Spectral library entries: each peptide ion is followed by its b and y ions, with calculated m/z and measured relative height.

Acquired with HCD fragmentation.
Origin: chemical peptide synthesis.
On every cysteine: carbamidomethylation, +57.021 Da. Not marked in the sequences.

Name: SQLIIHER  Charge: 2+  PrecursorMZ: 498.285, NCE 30
    (175.119, 12) "y1"
    (216.098, 100) "b2"
    (277.656, 3) "y4^2"
    (304.162, 10) "y2"
    (329.182, 44) "b3"
    (334.198, 3) "y5^2"
    (390.740, 14) "y6^2"
    (441.220, 35) "y3"
    (442.266, 7) "b4"
    (454.769, 2) "y7^2"
    (554.305, 75) "y4"
    (667.389, 78) "y5"
    (780.473, 98) "y6"
    (821.452, 1) "b7"

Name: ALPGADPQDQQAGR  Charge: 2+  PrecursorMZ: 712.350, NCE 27
    (185.128, 1) "b2"
    (450.220, 2) "y8^2"
    (559.295, 3) "y5"
    (620.289, 100) "y12^2"
    (676.831, 1) "y13^2"
    (899.433, 13) "y8"
    (1014.460, 2) "y9"
    (1142.518, 1) "y11"
    (1239.571, 2) "y12"

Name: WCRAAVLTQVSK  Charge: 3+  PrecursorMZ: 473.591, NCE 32
    (147.113, 40) "y1"
    (234.145, 73) "y2"
    (252.113, 3) "b3^2"
    (281.663, 4) "y5^2"
    (287.631, 5) "b4^2"
    (323.150, 19) "b5^2"
    (333.213, 36) "y3"
    (338.205, 4) "y6^2"
    (372.684, 6) "b6^2"
    (429.226, 4) "b7^2"
    (461.272, 20) "y4"
    (503.218, 6) "b3"
    (536.827, 4) "y10^2"
    (562.320, 93) "y5"
    (574.255, 11) "b4"
    (616.843, 100) "y11^2"
    (645.293, 70) "b5"
    (675.404, 66) "y6"
    (744.361, 66) "b6"
    (774.472, 11) "y7"
    (857.445, 12) "b7"
    (1086.551, 4) "b9"

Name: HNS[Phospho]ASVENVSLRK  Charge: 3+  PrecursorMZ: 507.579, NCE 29
    (147.113, 6) "y1"
    (252.109, 12) "b2"
    (252.169, 7) "y4^2"
    (289.092, 3) "b5^2"
    (301.703, 9) "y5^2"
    (303.214, 3) "y2"
    (358.724, 11) "y6^2"
    (403.147, 5) "b7^2"
    (416.298, 12) "y3"
    (419.107, 3) "b3"
    (423.246, 9) "y7^2"
    (490.145, 4) "b4"
    (503.330, 100) "y4"
    (509.703, 4) "b9^2"
    (516.296, 2) "y9^2"
    (551.814, 3) "y10^2"
    (577.177, 31) "b5"
    (602.398, 30) "y5"
    (676.245, 18) "b6"
    (687.812, 4) "b12^2"
    (716.441, 46) "y6"
    (805.288, 27) "b7"
    (845.484, 25) "y7"
    (919.331, 27) "b8"
    (944.552, 2) "y8"

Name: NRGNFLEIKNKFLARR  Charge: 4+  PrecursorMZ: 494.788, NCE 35
    (175.119, 19) "y1"
    (221.611, 2) "b4^2"
    (271.151, 3) "b2"
    (295.146, 5) "b5^2"
    (328.173, 1) "b3"
    (331.708, 3) "y5^2"
    (344.886, 6) "y8^3"
    (351.688, 2) "b6^2"
    (382.580, 13) "y9^3"
    (395.756, 5) "y6^2"
    (402.257, 3) "y3"
    (425.595, 2) "y10^3"
    (442.216, 45) "b4"
    (452.777, 36) "y7^2"
    (463.289, 3) "y11^3"
    (512.312, 1) "y12^3"
    (515.341, 3) "y4"
    (516.825, 69) "y8^2"
    (550.326, 1) "y13^3"
    (569.334, 1) "y14^3"
    (573.367, 60) "y9^2"
    (589.284, 83) "b5"
    (621.367, 3) "y15^3"
    (637.888, 100) "y10^2"
    (662.410, 3) "y5"
    (694.430, 13) "y11^2"
    (702.368, 15) "b6"
    (790.505, 1) "y6"
    (831.411, 22) "b7"
    (904.548, 1) "y7"
    (944.495, 2) "b8"